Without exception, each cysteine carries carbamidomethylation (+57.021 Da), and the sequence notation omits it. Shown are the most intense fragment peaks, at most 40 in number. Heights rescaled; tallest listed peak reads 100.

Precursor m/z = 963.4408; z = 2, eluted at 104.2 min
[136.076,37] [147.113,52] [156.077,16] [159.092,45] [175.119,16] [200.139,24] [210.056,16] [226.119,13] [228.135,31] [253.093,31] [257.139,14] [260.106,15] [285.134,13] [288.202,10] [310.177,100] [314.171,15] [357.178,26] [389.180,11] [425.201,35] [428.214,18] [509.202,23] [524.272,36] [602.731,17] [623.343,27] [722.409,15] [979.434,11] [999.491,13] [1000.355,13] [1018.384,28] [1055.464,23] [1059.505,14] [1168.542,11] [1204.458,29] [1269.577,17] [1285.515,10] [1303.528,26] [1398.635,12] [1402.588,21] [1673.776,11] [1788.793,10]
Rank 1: HN(+0.98)SGTYNNEWVVVDYK - 99%
PTMs: deamidation on N2
Formula: C86H120N22O29
Share of listed intensity explained: 60%
Backbone bonds with an ion: 9 of 15
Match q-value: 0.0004
Protein match: Putative phospholipase B-like 1 (Y37D8A.2, Q9XWV2)
Location: 327-342
Taxon: Caenorhabditis elegans
Observed mass: 1924.867 Da
Residues whose order the peaks leave open: S3-E9
What each peak is: [(136.076, "Y immonium"), (147.113, "y1"), (159.092, "W immonium"), (253.093, "b2"), (310.177, "y2"), (314.171, "int. VVD"), (425.201, "y3"), (524.272, "y4"), (602.731, "b10++"), (623.343, "y5"), (722.409, "y6"), (1018.384, "b9"), (1204.458, "b10"), (1285.515, "b11-H2O"), (1303.528, "b11"), (1402.588, "b12"), (1673.776, "y14"), (1788.793, "y15")]

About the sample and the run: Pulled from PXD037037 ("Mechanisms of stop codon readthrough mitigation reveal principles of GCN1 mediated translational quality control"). Species in the dataset: Caenorhabditis elegans and Homo sapiens. Proteolytic enzyme: trypsin. Fragmentation by HCD; spectra measured on Q Exactive HF.